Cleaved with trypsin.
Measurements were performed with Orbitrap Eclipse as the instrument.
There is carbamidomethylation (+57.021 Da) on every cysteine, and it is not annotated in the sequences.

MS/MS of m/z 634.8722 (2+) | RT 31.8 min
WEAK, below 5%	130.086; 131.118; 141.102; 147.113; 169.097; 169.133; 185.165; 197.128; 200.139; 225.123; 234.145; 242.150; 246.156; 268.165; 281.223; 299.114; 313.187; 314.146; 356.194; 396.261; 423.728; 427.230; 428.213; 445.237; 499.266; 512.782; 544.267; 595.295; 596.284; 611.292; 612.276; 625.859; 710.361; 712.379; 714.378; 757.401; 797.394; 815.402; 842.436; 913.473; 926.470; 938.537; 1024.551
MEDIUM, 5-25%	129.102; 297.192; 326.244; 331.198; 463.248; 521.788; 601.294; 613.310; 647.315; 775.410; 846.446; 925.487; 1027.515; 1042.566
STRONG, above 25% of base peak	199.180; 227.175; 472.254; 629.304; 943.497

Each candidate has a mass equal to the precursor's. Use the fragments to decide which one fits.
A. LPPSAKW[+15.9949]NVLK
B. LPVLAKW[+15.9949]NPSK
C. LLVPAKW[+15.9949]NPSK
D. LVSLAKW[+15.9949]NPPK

Answer C: LLVPAKW[+15.9949]NPSK.

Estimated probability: 90%
Identified fragments:
- y1-H2O+, 129.102
- y1-NH3+, 130.086
- internal-PA-CO, 141.102
- y1+, 147.113
- internal-PA, 169.097
- internal-VP-CO, 169.133
- internal-VP, 197.128
- a2+, 199.180
- internal-AK, 200.139
- b2+, 227.175
- y2+, 234.145
- internal-VPA, 268.165
- internal-PAK, 297.192
- y3-H2O+, 313.187
- b3+, 326.244
- y3+, 331.198
- internal-VPAK, 396.261
- y7++, 423.728
- y4-H2O+, 427.230
- y4-NH3+, 428.213
- y4+, 445.237
- y8-H2O++, 463.248
- y8++, 472.254
- internal-PAKW[+15.9949], 499.266
- y9-H2O++, 512.782
- y9++, 521.788
- internal-PAKW[+15.9949]N, 613.310
- y5-H2O+, 629.304
- y5+, 647.315
- internal-PAKW[+15.9949]NP, 710.361
- y6-H2O+, 757.401
- y6+, 775.410
- y7+, 846.446
- y8-H2O+, 925.487
- y8-NH3+, 926.470
- b8+, 938.537
- y8+, 943.497
- y9-H2O+, 1024.551
- y9+, 1042.566